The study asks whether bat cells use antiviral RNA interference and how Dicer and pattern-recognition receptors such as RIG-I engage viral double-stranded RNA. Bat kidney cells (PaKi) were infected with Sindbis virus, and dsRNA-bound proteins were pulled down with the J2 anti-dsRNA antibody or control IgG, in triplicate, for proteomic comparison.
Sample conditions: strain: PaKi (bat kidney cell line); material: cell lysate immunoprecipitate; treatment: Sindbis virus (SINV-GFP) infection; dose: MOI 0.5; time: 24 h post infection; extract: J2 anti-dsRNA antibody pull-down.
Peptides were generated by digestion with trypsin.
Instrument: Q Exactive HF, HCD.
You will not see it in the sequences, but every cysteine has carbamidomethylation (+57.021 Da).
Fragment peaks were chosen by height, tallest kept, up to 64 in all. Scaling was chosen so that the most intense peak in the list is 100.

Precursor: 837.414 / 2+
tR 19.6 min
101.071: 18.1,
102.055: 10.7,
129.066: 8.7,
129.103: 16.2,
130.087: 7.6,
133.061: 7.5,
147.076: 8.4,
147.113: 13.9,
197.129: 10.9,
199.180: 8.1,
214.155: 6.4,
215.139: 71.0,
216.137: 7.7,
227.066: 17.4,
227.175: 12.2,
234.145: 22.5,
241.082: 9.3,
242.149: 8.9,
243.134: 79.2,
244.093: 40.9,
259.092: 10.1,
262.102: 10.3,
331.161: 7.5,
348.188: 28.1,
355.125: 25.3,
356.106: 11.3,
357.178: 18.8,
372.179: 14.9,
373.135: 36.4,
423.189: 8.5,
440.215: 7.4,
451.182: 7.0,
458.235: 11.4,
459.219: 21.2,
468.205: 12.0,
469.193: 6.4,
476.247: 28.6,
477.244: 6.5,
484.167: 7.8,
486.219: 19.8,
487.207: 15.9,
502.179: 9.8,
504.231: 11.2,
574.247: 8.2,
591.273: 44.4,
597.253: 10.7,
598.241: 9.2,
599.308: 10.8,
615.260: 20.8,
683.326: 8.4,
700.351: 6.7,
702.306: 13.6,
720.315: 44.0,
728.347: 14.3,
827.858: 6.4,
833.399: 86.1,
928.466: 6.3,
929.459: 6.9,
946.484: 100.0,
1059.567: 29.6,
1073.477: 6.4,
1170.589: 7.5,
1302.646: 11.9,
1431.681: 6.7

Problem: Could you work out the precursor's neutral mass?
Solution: 1672.813 Da = 2 × (m/z − 1.00728).

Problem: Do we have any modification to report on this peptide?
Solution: None to report.

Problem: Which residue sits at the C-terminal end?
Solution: Lysine, symbol K.

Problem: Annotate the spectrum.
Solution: {"y1": 147.113, "y2": 234.145, "y3": 348.188, "y4": 476.247, "y5": 591.273, "y6": 720.315, "y7": 833.399, "y8": 946.484, "y9": 1059.567, "y11": 1302.646, "b2": 243.134, "b3": 372.179, "b4": 487.207, "b5": 615.260, "b6": 728.347, "y1-H2O": 129.103, "y1-NH3": 130.087, "y2-H2O": 216.137, "y3-NH3": 331.161, "y4-H2O": 458.235, "y4-NH3": 459.219, "y5-NH3": 574.247, "y6-H2O": 702.306, "y8-H2O": 928.466, "y8-NH3": 929.459, "y10-NH3": 1170.589, "b4-H2O": 469.193, "b5-H2O": 597.253, "b5-NH3": 598.241, "a2": 215.139, "a6": 700.351, "II-CO internal": 199.180, "QI-CO internal": 214.155, "II internal": 227.175, "EE-H2O internal": 241.082, "QI internal": 242.149, "DQ internal": 244.093, "EE internal": 259.092, "EDQ-H2O internal": 355.125, "DQI internal": 357.178, "EDQ internal": 373.135, "EDQI internal": 486.219, "EEDQ internal": 502.179, "imm(Q)": 101.071, "imm(E)": 102.055}

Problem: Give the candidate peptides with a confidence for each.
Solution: LEEDQIILEDQNSK
Posterior probability: 99%
Other possibilities: n/a

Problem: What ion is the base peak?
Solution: m/z 946.484 is y8: the last 8 residues (ILEDQNSK), charge 1+.

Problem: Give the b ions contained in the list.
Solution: b2, b3, b4, b5 and b6.

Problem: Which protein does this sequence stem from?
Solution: Myosin-9 (PAL_GLEAN10015410, L5KG11), residues 997 to 1010.

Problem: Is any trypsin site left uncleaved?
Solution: None present.